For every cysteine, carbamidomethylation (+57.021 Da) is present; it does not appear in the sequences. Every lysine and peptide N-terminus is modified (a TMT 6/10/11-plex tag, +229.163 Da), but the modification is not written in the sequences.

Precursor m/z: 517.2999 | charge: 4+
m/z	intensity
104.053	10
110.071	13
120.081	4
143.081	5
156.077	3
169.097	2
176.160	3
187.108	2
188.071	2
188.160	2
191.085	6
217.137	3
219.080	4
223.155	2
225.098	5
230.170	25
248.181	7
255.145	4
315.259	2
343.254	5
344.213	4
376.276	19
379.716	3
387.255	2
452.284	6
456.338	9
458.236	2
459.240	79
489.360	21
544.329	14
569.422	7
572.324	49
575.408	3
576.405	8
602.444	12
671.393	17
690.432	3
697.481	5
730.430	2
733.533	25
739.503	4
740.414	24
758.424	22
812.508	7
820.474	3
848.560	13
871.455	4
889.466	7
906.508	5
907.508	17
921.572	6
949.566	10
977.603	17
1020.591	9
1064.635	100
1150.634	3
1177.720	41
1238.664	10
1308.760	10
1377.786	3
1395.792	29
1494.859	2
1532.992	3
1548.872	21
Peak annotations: 104.053 [imm. M]; 169.097 [int(VS-H2O)]; 187.108 [int(VS)]; 191.085 [int(SM-CO)]; 219.080 [int(SM)]; 230.170 [intact tag]; 344.213 [b1]; 376.276 [y1]; 459.240 [b2]; 544.329 [a3]; 572.324 [b3]; 671.393 [b4]; 730.430 [a5]; 733.533 [y2]; 740.414 [b5-H2O]; 758.424 [b5]; 848.560 [y3]; 871.455 [b6-H2O]; 889.466 [b6]; 977.603 [y4]; 1064.635 [y5]; 1177.720 [y6]; 1308.760 [y7]; 1377.786 [y8-H2O]; 1395.792 [y8]; 1494.859 [y9]
Rank 1: NDIVSMISEDKK [99%]
Mods: only the fixed ones
Chemical formula: C81[13C]12H159N18[15N]3O28S
Calculated mass: 2065.1698 Da
Precursor mass error: +0.3 ppm
Protein's organism: Homo sapiens
Observed mass: 2065.170 Da
Cleavage: one end was not made by the enzyme

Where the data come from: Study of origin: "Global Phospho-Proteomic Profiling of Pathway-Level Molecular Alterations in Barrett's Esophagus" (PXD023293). organism=Homo sapiens. Sample details: material: esophageal biopsy; multiplexed: Barrett's esophagus, paired adjacent normal and non-Barrett's control biopsies. Cleaved with trypsin. The instrument used was Q Exactive HF-X. Fragment peaks have been charge-reduced to 1+ wherever their charge could be determined.